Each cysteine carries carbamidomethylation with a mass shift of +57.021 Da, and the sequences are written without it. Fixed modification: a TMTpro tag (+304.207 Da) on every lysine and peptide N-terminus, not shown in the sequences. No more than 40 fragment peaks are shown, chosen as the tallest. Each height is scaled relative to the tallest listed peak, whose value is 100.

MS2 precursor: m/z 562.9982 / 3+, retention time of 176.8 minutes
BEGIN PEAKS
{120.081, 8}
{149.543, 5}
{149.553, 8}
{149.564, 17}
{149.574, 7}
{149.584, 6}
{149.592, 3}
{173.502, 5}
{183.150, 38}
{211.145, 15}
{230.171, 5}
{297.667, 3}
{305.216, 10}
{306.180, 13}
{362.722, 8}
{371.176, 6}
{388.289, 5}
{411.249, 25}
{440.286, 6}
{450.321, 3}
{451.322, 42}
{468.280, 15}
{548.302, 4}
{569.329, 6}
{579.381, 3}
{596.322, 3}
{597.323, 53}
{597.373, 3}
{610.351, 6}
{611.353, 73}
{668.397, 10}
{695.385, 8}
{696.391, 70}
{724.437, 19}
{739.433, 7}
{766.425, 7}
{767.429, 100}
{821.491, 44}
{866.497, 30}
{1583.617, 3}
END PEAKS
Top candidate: YEVAVPLCK [near certain]
Mods: only the fixed ones; Bond coverage: 8 of 8; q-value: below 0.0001; Precursor neutral mass: 1685.973 Da
Assignments: 183.150: int. PL-28; 211.145: int. PL; 297.667: y2-17(2+); 305.216: whole tag; 306.180: y2(2+); 362.722: y3(2+); 371.176: int. PLC; 411.249: y4(2+); 440.286: a1; 451.322: y1; 468.280: b1; 569.329: a2; 597.323: b2; 611.353: y2; 668.397: a3; 696.391: b3; 724.437: y3; 739.433: a4; 767.429: b4; 821.491: y4; 866.497: b5

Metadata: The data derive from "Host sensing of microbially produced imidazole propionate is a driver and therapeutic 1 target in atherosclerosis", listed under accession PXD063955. Sample from Mus musculus. Protease used: trypsin. Mass spectrometer: Orbitrap Fusion. Fragmentation method: HCD.